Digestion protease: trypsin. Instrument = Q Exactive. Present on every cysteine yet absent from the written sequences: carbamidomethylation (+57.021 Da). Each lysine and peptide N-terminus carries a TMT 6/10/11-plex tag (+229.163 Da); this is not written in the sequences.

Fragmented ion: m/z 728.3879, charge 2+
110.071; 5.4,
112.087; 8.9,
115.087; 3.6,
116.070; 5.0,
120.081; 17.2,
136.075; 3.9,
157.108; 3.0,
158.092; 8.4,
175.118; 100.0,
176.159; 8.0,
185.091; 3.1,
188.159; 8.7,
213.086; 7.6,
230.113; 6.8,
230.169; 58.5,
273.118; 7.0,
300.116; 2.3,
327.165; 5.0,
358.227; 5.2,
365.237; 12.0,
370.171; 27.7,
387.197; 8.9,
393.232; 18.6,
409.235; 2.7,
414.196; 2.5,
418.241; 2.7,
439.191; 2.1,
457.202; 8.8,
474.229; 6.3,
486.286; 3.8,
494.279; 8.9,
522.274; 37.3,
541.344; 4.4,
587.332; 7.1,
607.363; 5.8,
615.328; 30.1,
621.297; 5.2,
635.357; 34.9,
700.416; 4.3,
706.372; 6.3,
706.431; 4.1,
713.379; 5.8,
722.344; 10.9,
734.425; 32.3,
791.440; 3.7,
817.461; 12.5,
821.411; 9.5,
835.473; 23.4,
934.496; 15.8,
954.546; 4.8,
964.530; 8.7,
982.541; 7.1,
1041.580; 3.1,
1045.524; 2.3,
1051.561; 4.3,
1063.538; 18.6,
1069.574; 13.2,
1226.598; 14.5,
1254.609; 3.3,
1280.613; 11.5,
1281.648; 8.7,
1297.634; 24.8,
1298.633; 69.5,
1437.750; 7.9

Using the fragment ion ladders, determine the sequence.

The neutral mass is 1454.761 Da for the 2+ precursor at m/z 728.3879.

In the y series, reading runs from the C-terminus and begins at water plus a proton (19.018):
y1 175.118: +156.100 = R
y3 387.197: +212.079 = maybe D + P; order not shown
y4 474.229: +87.032 = S
y5 621.297: +147.068 = F
y6 722.344: +101.047 = T
y7 821.411: +99.067 = V
y8 934.496: +113.085 = L/I
y9 1063.538: +129.042 = E
The whole peptide (MH+) lies 392.23 above the last y ion, matching Y with the terminal +229.16

b ions: N-terminus first, starting mass one proton (1.007):
b1 393.232: +392.225 = Y with the terminal +229.16
b2 522.274: +129.042 = E
b3 635.357: +113.083 = L/I
b4 734.425: +99.068 = V
b5 835.473: +101.048 = T
b6 982.541: +147.068 = F
b7 1069.574: +87.033 = S
b9 1281.648: +212.074 = maybe D + P; order not shown
From the last b ion to the whole peptide (MH+ - H2O): 156.11 = R

From these steps alone: YELVTFS[212.074 Da]R. L is written for L/I.

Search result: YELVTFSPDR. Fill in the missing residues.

212.074: PD, 212.080 by calculation
Calculated mass 1454.761 Da; observed 1454.761 Da.

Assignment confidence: high, 99%
Matched peaks: 112.087 [immonium R-NH3], 120.081 [immonium F], 136.075 [immonium Y], 157.108 [y1-H2O], 158.092 [y1-NH3], 175.118 [y1], 185.091 [internal SP], 213.086 [internal PD], 230.169 [whole tag], 273.118 [y2-NH3], 300.116 [internal SPD], 365.237 [a1], 370.171 [y3-NH3], 387.197 [y3], 393.232 [b1], 457.202 [y4-NH3], 474.229 [y4], 494.279 [a2], 522.274 [b2], 607.363 [a3], 621.297 [y5], 635.357 [b3], 706.431 [a4], 722.344 [y6], 734.425 [b4], 817.461 [b5-H2O], 821.411 [y7], 835.473 [b5], 934.496 [y8], 954.546 [a6], 964.530 [b6-H2O], 982.541 [b6], 1041.580 [a7], 1045.524 [y9-H2O], 1051.561 [b7-H2O], 1063.538 [y9], 1069.574 [b7], 1281.648 [b9]